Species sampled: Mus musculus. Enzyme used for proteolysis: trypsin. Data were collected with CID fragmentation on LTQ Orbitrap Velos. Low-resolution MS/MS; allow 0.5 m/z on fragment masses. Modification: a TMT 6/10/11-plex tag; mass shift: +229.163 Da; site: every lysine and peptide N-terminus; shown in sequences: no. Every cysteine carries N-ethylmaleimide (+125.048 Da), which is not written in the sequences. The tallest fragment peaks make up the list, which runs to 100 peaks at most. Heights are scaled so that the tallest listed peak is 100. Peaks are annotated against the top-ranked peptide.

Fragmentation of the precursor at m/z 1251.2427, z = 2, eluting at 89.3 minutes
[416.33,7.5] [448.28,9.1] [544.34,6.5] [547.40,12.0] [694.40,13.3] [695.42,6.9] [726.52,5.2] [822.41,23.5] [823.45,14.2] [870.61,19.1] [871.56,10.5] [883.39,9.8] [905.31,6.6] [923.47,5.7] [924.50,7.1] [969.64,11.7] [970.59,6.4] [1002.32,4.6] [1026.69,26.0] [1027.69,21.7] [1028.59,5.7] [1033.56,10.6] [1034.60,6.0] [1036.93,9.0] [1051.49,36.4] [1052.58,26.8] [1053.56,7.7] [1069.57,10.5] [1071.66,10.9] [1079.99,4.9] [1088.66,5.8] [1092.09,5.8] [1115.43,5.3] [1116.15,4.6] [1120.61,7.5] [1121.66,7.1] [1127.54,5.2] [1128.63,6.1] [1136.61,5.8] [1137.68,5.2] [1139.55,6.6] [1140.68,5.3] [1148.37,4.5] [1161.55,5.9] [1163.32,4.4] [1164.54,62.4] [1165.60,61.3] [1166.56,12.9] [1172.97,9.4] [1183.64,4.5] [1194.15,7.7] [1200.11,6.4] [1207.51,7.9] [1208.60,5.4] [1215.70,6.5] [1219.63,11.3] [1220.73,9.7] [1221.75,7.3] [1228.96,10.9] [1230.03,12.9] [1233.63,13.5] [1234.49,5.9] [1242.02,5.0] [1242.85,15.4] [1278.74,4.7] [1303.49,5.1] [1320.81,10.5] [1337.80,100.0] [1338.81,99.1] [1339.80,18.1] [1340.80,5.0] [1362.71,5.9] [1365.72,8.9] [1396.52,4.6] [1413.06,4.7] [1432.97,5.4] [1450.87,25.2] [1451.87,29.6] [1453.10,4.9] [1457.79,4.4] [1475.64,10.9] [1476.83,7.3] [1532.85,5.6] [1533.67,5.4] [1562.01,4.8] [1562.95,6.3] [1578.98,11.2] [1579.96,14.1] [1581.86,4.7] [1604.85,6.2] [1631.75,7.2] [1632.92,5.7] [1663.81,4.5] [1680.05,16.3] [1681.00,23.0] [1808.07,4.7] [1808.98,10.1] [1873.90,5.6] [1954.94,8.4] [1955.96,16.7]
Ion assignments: 448.28 b2, 547.40 b3, 694.40 b4, 695.42 b4 isotope, 822.41 b5, 823.45 b5 isotope, 870.61 y6, 871.56 y6 isotope, 923.47 b6, 969.64 y7, 970.59 y7 isotope, 1026.69 y8, 1033.56 b7-H2O, 1051.49 b7, 1052.58 b7 isotope, 1136.61 a8, 1164.54 b8, 1320.81 y11-NH3, 1337.80 y11, 1338.81 y11 isotope, 1362.71 b10, 1432.97 y12-H2O, 1450.87 y12, 1457.79 b11-H2O, 1532.85 b12, 1533.67 b12 isotope, 1562.01 y13-NH3, 1578.98 y13, 1631.75 b13, 1632.92 b13 isotope, 1680.05 y14, 1808.07 y15
Interpretation: MSVFQTQLPTLGVGALKPR (almost certain, 99%)
Mods: only the fixed ones
Elemental formula: C108[13C]8H195N27[15N]2O29S
Monoisotopic mass: 2500.4605 Da
Matched intensity: 50%
Backbone bonds with an ion: 11 of 18
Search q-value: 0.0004
Precursor neutral mass: 2500.471 Da